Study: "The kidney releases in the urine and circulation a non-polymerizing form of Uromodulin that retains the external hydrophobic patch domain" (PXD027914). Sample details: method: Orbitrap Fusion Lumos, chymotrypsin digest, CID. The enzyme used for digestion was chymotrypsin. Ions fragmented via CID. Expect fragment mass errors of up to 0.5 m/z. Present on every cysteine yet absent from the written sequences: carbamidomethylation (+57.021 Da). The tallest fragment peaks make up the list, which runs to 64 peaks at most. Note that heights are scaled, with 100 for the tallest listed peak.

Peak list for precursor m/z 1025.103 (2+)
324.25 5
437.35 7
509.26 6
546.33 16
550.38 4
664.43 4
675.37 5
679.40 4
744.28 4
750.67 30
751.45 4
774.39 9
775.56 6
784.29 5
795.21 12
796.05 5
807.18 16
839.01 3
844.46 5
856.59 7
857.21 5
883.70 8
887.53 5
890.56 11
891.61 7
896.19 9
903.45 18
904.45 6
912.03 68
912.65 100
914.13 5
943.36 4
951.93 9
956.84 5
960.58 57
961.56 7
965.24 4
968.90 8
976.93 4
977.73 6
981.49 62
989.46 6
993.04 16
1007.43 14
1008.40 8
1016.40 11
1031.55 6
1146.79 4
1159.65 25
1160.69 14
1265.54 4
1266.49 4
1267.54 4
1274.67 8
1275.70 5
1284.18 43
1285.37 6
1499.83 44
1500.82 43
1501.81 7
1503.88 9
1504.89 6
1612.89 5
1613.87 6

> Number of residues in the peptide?
A total of 17 residues.

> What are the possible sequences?
LLPILPKDKKEVEIREE
Probability correct: 99%
Other candidates: none close

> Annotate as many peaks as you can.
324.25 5 b3
437.35 7 b4
509.26 6 ?
546.33 16 y4
550.38 4 b5
664.43 4 ?
675.37 5 y5
679.40 4 ?
744.28 4 ?
750.67 30 y12²⁺
751.45 4 ?
774.39 9 y6
775.56 6 b7
784.29 5 ?
795.21 12 ?
796.05 5 ?
807.18 16 y13²⁺
839.01 3 ?
844.46 5 ?
856.59 7 ?
857.21 5 ?
883.70 8 ?
887.53 5 ?
890.56 11 b8
891.61 7 b8 isotope
896.19 9 ?
903.45 18 y7
904.45 6 y7 isotope
912.03 68 y15²⁺
912.65 100 ?
914.13 5 ?
943.36 4 ?
951.93 9 ?
956.84 5 ?
960.58 57 ?
961.56 7 ?
965.24 4 ?
968.90 8 ?
976.93 4 ?
977.73 6 ?
981.49 62 ?
989.46 6 ?
993.04 16 ?
1007.43 14 ?
1008.40 8 ?
1016.40 11 p-H2O²⁺
1031.55 6 y8
1146.79 4 b10
1159.65 25 y9
1160.69 14 y9 isotope
1265.54 4 ?
1266.49 4 ?
1267.54 4 ?
1274.67 8 y10
1275.70 5 ?
1284.18 43 ?
1285.37 6 ?
1499.83 44 y12
1500.82 43 y12 isotope
1501.81 7 ?
1503.88 9 b13
1504.89 6 b13 isotope
1612.89 5 y13
1613.87 6 y13 isotope

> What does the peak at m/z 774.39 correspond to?
At m/z 774.39: y6, corresponding to the last 6 residues (VEIREE), charge 1+.

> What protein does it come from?
Mannosyl-oligosaccharide 1,2-alpha-mannosidase IA (MAN1A1, P33908), residues 637 to 653.

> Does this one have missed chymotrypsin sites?
The enzyme failed to cut after L1, giving a count of 1.

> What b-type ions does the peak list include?
b3, b4, b5, b7, b8, b10 and b13.